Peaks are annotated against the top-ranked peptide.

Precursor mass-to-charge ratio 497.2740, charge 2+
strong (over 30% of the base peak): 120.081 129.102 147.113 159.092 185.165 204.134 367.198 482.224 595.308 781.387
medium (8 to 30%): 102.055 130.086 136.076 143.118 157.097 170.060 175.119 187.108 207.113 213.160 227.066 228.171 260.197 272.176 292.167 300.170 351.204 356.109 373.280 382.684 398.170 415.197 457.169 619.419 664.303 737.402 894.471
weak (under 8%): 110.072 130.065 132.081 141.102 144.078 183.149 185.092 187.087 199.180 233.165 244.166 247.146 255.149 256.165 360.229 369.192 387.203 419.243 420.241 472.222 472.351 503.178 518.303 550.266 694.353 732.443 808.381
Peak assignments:
147.113 → y1
482.224 → y3
595.308 → y4
781.387 → y5
894.471 → y6
213.160 → b2
129.102 → y1-H2O
130.086 → y1-NH3
292.167 → y2-H2O
382.684 → y5-NH3++
185.165 → a2
472.222 → internal WLD(+57.02)
136.076 → immonium Y
159.092 → immonium W
Best candidate: VLWLD(+57.02)YK, 40%; else none of these, 60%
Measured neutral mass: 992.533 Da

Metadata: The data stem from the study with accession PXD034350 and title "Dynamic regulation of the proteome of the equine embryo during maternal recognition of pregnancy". Taxonomy: Equus caballus. Experimental condition: material: embryo (conceptus). The protein sample was treated with trypsin for digestion. Mass spectrometer Q Exactive HF, fragmentation HCD.